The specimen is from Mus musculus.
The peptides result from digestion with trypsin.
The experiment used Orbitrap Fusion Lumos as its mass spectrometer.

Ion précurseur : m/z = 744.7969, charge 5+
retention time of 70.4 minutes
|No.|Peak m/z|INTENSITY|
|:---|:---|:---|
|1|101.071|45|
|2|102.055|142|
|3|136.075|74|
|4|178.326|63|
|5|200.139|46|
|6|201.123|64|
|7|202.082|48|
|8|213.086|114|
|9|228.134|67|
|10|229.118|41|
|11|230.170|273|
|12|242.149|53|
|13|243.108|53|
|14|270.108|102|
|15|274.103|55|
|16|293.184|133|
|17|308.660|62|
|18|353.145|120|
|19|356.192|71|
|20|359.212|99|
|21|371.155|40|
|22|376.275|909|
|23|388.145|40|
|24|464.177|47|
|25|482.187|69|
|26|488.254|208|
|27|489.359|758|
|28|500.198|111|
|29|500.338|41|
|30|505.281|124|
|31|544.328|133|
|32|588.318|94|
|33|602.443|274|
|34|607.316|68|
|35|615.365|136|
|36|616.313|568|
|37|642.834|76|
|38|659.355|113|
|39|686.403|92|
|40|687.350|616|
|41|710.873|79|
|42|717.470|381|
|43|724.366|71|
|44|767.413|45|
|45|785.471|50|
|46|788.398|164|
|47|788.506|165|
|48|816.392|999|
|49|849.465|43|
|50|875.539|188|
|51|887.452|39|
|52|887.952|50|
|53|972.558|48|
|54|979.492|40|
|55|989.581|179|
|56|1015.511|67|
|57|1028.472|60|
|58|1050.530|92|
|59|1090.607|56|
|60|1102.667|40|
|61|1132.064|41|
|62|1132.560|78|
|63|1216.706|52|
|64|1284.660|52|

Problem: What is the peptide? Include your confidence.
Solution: (tmt)-EEQAEPDGTEVADK(tmt)AAYLQNLNSADLLK(tmt) [very high, 99%]

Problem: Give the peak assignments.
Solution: 101.07 = imm Q, 102.06 = imm E, 136.08 = imm Y, 200.14 = internal-NL-CO, 201.12 = internal-EV-CO, 202.08 = internal-NS, 213.09 = internal-PD, 228.13 = internal-NL, 229.12 = internal-EV, 230.17 = whole tag, 242.15 = internal-LQ, 243.11 = internal-QN, 270.11 = internal-PDG, 274.10 = internal-DGT, 356.19 = internal-LQN, 359.21 = b1+, 371.16 = internal-PDGT, 376.28 = y1+, 388.15 = internal-NSAD, 488.25 = b2+, 489.36 = y2+, 500.20 = internal-PDGTE, 500.34 = internal-K(tmt)AA, 544.33 = internal-ADK(tmt), 588.32 = a3+, 602.44 = y3+, 615.37 = internal-ADK(tmt)A, 616.31 = b3+, 659.36 = a4+, 687.35 = b4+, 717.47 = y4+, 788.40 = a5+, 788.51 = y5+, 816.39 = b5+, 875.54 = y6+, 972.56 = y7-NH3+, 979.49 = b14++, 989.58 = y7+, 1028.47 = b7+, 1050.53 = b16++, 1102.67 = y8+, 1132.06 = b17++, 1132.56 = b17++ iso1, 1216.71 = y9+